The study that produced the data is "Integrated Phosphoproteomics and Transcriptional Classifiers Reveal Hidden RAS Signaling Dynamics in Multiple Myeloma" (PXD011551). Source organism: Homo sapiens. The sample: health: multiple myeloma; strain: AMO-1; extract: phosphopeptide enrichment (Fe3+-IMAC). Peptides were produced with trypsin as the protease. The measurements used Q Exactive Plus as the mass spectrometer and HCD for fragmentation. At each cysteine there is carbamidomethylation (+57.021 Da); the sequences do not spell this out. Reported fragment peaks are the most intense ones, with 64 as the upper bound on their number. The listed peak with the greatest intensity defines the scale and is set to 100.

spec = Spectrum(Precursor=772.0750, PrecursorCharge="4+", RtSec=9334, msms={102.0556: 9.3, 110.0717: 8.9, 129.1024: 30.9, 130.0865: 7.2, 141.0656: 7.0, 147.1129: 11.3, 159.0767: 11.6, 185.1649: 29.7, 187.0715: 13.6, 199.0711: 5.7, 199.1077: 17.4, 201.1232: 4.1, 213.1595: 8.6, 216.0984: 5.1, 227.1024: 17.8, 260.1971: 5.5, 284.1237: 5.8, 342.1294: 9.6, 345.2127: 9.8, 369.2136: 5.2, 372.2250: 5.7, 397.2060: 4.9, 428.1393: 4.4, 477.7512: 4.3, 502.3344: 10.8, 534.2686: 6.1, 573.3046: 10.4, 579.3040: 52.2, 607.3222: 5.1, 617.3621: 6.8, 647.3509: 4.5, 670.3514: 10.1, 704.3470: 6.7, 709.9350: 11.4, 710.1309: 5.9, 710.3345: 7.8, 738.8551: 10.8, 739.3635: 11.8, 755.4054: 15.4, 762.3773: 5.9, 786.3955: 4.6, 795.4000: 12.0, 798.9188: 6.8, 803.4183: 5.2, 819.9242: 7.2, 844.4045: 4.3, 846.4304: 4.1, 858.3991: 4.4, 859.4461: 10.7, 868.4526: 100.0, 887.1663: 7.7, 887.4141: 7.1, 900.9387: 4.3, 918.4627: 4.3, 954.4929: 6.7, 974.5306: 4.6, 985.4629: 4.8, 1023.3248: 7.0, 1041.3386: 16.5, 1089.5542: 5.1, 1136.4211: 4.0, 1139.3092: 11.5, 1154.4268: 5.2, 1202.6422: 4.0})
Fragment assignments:
y(1) 147.1129
y(2) 260.1971
y(5) 502.3344
y(6) 617.3621
y(8) 846.4304
y(9) 974.5306
y(10) 1089.5542
y(11) 1202.6422
y(12) 2+ 670.3514
y(14) 2+ 755.4054
y(15) 2+ 819.9242
y(16) 2+ 868.4526
y(16) 3+ 579.3040
b(2) 187.0715
y(1)-H2O 129.1024
y(1)-NH3 130.0865
y(16)-H2O 2+ 859.4461
b(12)-H3PO4 1139.3092
a(2) 159.0767
a(3) 216.0984
internal PE-CO 199.1077
internal PE 227.1024
internal PEG 284.1237
internal GLPE 397.2060
internal PEGIH 534.2686
internal PEGIHL 647.3509
imm(E) 102.0556
imm(H) 110.0717
Proposed peptide: GEGGS(+79.97)EDGS(+79.97)EDGLPEGIHLDKNDDGGKIK
Confidence in the match: 99%
Runners-up: none close
Molecular formula: C119H191N35O57P2; Calculated monoisotopic mass: 3084.2598 Da; Explained intensity: 59%; Backbone bonds with an ion: 13 of 28; Stretches of unproven order: G1-E2, G3-L13, G16-I17, N22-D23, G25-K27